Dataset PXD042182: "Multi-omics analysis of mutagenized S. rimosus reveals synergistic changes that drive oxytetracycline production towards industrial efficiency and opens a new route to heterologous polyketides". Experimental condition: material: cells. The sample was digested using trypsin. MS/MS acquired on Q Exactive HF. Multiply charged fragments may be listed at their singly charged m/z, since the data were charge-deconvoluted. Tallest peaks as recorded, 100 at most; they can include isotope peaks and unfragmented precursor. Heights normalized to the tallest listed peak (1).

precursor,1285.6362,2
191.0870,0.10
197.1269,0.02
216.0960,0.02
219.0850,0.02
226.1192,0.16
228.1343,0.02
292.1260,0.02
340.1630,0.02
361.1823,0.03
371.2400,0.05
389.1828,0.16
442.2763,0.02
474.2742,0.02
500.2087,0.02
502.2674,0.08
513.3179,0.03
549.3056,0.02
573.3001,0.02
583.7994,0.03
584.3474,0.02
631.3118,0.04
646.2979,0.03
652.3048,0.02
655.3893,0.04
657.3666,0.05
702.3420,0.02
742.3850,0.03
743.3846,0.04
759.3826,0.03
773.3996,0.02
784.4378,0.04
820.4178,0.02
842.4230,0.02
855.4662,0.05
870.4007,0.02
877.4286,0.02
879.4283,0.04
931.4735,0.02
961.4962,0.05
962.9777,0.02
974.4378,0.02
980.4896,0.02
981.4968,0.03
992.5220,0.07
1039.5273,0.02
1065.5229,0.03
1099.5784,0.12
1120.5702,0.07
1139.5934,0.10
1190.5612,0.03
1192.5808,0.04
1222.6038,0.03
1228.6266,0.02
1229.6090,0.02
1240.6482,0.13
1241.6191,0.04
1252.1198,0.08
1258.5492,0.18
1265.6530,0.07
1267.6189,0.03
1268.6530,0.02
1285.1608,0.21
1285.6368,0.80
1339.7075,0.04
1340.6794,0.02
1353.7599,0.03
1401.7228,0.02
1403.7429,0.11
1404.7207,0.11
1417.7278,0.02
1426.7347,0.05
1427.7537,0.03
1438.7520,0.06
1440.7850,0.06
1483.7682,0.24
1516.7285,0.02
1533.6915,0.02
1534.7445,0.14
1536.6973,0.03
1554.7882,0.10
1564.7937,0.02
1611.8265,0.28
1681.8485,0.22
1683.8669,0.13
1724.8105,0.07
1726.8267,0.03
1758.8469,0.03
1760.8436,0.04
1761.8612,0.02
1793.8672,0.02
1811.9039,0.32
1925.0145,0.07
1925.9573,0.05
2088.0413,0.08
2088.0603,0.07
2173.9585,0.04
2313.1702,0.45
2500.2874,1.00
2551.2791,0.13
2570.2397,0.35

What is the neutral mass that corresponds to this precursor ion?
The calculation (m/z − 1.00728) × 2 returns 2569.258 Da.

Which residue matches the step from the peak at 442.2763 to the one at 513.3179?
A gap of 71.0416 fits alanine (A), residue mass 71.0371.

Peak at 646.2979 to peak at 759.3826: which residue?
The spacing of 113.0847 matches leucine or isoleucine (L/I), whose residue mass is 113.0841.

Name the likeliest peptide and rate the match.
WAPQYIEAGAGSVTFHAEAAAAPVR, 90%

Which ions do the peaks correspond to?
y3 (371.2400), y4 (442.2763), y5 (513.3179), y6 (584.3474), y7 (655.3893), y8 (784.4378), y9 (855.4662), y10 (992.5220), y11 (1139.5934), y12 (1240.6482), y13 (1339.7075), y14 (1426.7347), y15 (1483.7682), y15++ (742.3850), y16 (1554.7882), y17 (1611.8265), y19 (1811.9039), y20 (1925.0145), y20++ (962.9777), y21 (2088.0603), y23 (2313.1702), y24++ (1192.5808), b5 (646.2979), b6 (759.3826), y19-H2O (1793.8672), b7-H2O (870.4007), precursor++ (1285.6368), internal AGS (216.0960), internal PQY (389.1828), internal PQYI (502.2674), internal PQYIE (631.3118), internal PQYIEA (702.3420)

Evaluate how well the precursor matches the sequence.
The calculated value is m/z 1285.6430, and the resulting error is -5.3 ppm.

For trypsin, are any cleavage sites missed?
None were missed.

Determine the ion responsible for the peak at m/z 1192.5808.
The peak at m/z 1192.5808 comes from y24++, that is, the last 24 residues (APQYIEAGAGSVTFHAEAAAAPVR), charge 2+.